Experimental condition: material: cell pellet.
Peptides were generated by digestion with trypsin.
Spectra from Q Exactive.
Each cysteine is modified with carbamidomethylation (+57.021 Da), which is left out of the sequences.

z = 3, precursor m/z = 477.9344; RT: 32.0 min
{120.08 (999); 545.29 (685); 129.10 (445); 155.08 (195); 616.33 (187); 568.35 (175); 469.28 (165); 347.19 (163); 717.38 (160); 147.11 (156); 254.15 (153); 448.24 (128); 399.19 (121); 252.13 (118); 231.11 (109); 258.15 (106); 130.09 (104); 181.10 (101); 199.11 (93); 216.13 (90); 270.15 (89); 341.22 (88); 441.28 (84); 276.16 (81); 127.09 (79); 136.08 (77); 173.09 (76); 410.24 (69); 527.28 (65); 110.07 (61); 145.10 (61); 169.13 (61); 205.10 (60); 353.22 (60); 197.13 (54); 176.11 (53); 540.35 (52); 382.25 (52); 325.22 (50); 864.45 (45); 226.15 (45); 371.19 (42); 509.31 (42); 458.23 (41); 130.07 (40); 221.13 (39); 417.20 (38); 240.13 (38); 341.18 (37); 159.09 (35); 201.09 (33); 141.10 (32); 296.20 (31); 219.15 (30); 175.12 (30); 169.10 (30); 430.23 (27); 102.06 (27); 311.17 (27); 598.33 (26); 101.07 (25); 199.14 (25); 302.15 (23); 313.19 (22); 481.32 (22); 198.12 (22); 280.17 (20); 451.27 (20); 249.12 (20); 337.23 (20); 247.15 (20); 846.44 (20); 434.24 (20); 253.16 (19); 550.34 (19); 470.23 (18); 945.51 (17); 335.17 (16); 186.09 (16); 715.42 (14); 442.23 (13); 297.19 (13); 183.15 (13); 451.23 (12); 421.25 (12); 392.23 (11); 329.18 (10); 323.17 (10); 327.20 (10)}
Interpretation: SKGPVVFTAPTAEK (confidence 99%)
Modifications: none
Molecular formula: C65H106N16O20
Calculated mass: 1430.7769 Da
Mass error: +3.1 ppm
Matched intensity: 82%
Bonds covered: 10 of 13
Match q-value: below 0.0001
From protein: Oxaloacetate decarboxylase alpha subunit (HMPREF9195_00923, A0AA87TF37)
Residues: 447-460
Precursor neutral mass: 1430.781 Da
Stretches of unproven order: S1-K2, G3-V5
Fragment assignments: y(1) = 147.11 | y(2) = 276.16 | y(3) = 347.19 | y(4) = 448.24 | y(5) = 545.29 | y(6) = 616.33 | y(7) = 717.38 | y(8) = 864.45 | b(2) = 216.13 | b(5) = 469.28 | b(6) = 568.35 | b(7) = 715.42 | y(1)-18 = 129.10 | y(1)-17 = 130.09 | y(2)-18 = 258.15 | y(3)-18 = 329.18 | y(4)-18 = 430.23 | y(5)-18 = 527.28 | y(6)-18 = 598.33 | y(8)-18 = 846.44 | y(9)-18 = 945.51 | b(2)-18 = 198.12 | b(2)-17 = 199.11 | b(5)-18 = 451.27 | b(6)-18 = 550.34 | a(5) = 441.28 | a(6) = 540.35 | int GP-28 = 127.09 | int AP-28 = 141.10 | int TA-28 = 145.10 | int GP = 155.08 | int AP = 169.10 | int PV-28 = 169.13 | int TA = 173.09 | int PV = 197.13 | int VV = 199.14 | int AE = 201.09 | int VF-28 = 219.15 | int FT-18 = 231.11 | int VF = 247.15 | int FT = 249.12 | int TAP-18 = 252.13 | int GPV = 254.15 | int TAP = 270.15 | int PVV = 296.20 | int APTA = 341.18 | int GPVV = 353.22 | int TAPT = 371.19 | int KGPV = 382.25 | int PTAE = 399.19 | E immonium = 102.06 | F immonium = 120.08